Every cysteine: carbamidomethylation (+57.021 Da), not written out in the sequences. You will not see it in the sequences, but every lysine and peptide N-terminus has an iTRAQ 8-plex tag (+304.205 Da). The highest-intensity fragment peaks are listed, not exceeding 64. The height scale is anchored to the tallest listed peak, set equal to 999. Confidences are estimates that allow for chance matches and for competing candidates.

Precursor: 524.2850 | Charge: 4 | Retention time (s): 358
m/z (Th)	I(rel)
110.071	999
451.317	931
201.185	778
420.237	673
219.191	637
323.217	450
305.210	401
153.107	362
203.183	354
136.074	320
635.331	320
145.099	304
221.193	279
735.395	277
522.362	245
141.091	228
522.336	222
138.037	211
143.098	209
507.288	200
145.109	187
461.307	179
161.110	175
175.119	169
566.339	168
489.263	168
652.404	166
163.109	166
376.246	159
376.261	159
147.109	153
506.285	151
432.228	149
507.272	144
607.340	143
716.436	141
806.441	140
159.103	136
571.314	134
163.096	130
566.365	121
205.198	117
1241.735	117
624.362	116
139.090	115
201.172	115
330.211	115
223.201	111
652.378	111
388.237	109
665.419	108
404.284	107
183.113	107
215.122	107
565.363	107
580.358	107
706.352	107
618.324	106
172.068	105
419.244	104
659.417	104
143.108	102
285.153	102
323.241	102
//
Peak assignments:
ion	m/z
y1	451.317
y2	522.362
y3	659.417
y3²⁺	330.211
y4	716.436
y10	1241.735
b1	420.237
b2	507.272
b3	635.331
b2-H2O	489.263
a3	607.340
immonium H	110.071
tag ion	305.210
Potential peptides:
#1 DSQAM[Oxidation]GNLAVAGHAK (prob. 99%)
Monoisotopic mass: 2093.1149 Da
Intensity explained: 32%
Backbone bonds with an ion: 8 of 14
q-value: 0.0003
Species: Arachis hypogaea
Neutral mass: 2093.111 Da
Residues whose order the peaks leave open: A4-M5, G6-A11

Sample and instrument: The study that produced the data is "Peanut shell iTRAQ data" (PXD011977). The sample originates from Arachis hypogaea. Conditions of this sample: run type: fraction series; material: shell; extract: high-pH reversed-phase peptide fraction; itraq channels: mixed treatment conditions. Protease: trypsin. Instrument for these spectra: TripleTOF 5600.